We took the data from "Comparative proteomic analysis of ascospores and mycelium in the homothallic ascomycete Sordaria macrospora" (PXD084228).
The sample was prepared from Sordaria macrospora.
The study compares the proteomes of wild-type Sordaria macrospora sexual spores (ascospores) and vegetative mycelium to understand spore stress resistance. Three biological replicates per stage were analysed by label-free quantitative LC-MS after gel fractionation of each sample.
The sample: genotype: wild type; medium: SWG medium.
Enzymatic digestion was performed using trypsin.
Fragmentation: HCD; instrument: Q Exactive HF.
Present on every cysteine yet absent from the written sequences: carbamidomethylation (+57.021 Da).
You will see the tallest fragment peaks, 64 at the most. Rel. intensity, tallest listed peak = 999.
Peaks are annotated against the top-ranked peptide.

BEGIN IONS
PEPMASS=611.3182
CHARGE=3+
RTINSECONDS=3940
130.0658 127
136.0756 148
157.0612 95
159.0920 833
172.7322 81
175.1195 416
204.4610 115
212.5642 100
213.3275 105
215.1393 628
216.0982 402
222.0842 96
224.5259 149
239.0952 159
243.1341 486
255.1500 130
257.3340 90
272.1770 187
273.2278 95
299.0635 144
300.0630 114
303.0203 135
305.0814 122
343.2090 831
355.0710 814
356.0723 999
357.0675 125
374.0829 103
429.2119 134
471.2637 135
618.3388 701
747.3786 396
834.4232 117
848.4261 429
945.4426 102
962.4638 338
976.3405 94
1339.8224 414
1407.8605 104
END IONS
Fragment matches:
175.12 → y1 +R
343.21 → y3 +PA
471.26 → y4 +Q
618.34 → y5 +F
747.38 → y6 +E
848.43 → y7 +T
962.46 → y8 +N
243.13 → b2 +IE
429.21 → b3 +W
945.44 → y8-NH3
215.14 → a2
216.10 → int(SQ)
159.09 → immonium W
Best candidate: IEWLSQLNTEFQPAR, 0.99
Elemental formula: C83H126N22O25 | Monoisotopic mass: 1830.9264 Da | Bonds covered: 9 of 14 | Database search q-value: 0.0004 | Protein match: Pyruvate kinase (SMACR_04927, A0A8S8ZME6) | Location: 15-29 | Neutral mass: 1830.933 Da | Order not fixed by the main ion series: I1-E2, L4-L7, P13-A14